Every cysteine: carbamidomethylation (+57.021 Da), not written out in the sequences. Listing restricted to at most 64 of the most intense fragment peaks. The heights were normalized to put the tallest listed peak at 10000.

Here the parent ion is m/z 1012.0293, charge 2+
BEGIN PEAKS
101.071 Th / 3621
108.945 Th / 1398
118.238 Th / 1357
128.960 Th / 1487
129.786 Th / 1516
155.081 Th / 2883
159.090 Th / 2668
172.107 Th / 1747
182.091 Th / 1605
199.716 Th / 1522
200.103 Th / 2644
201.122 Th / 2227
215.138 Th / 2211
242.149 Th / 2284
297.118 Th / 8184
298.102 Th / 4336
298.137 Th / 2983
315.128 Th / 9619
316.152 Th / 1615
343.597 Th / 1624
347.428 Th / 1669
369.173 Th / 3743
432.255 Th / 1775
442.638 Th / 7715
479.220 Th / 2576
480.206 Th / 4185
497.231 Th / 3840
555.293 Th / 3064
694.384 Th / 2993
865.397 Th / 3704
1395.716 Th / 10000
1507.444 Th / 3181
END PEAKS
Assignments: y3 432.26; y5 694.38; y12 1395.72; b2 200.10; b3 315.13; b2-18 182.09; b3-18 297.12; b3-17 298.10; b5-18 497.23; a1 101.07; a2 172.11; PG internal 155.08; VT internal 201.12; TL internal 215.14; imm W 159.09
Top hit: QADVTLPGLGTFEYVWVK
Confidence: 90%
Runners-up: none
Modifications: none
Chemical formula: C96H143N21O27
Backbone bonds with an ion: 5 of 17
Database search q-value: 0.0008
Source protein: DUF1565 domain-containing protein (HMPREF9195_00873, A0AA87NR68)
Position in protein: 319-336
Observed mass: 2022.044 Da
Order taken from the database: Q1-A2, V4-L6, P7-E13, Y14-V15, W16-K18

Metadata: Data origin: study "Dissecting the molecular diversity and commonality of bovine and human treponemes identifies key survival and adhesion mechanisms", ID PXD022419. Experimental condition: material: cell pellet. The digestion used trypsin. Source instrument: Q Exactive.